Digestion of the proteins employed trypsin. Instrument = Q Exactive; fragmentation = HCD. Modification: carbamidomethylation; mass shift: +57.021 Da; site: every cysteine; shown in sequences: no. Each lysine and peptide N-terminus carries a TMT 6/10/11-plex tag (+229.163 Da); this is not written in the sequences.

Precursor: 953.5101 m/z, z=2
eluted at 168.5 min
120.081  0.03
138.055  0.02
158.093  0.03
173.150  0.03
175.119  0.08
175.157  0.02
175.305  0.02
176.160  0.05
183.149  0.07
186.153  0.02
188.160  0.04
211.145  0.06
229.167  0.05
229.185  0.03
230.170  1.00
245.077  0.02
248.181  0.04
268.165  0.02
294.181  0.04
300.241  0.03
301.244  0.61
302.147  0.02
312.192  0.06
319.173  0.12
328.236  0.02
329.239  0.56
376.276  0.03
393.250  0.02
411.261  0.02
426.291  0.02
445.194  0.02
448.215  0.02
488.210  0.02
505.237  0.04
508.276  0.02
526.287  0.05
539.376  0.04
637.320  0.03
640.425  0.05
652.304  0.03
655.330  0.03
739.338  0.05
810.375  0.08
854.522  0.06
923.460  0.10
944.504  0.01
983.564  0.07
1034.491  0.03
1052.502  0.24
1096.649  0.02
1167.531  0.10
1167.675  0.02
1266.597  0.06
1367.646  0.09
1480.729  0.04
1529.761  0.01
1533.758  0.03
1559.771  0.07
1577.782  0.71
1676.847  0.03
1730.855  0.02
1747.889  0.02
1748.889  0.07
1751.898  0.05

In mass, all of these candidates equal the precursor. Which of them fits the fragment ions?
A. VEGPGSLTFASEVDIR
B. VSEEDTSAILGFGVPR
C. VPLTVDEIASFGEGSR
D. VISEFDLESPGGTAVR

Pick C, VPLTVDEIASFGEGSR.

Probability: 99%
Assignments:
230.170	whole tag
1577.782	y15
301.244	a1
329.239	b1
1052.502	y10
319.173	y3
1167.531	y11
923.460	y9
1367.646	y13
810.375	y8
175.119	y1
183.149	internal PL-CO
1559.771	y15-H2O
983.564	b7
1266.597	y12
211.145	internal PL
312.192	internal PLT
854.522	b6
739.338	y7
640.425	b4
526.287	internal PLTVD
539.376	b3
294.181	internal PLT-H2O
1480.729	y14
505.237	y5
655.330	internal PLTVDE
1034.491	y10-H2O
158.093	y1-NH3
120.081	F immonium
652.304	y6
426.291	b2
488.210	y5-NH3
1096.649	b8
245.077	internal DE
448.215	y4
302.147	y3-NH3
1167.675	b9
411.261	internal PLTV
445.194	internal TVDE
944.504	parent-H2O 2+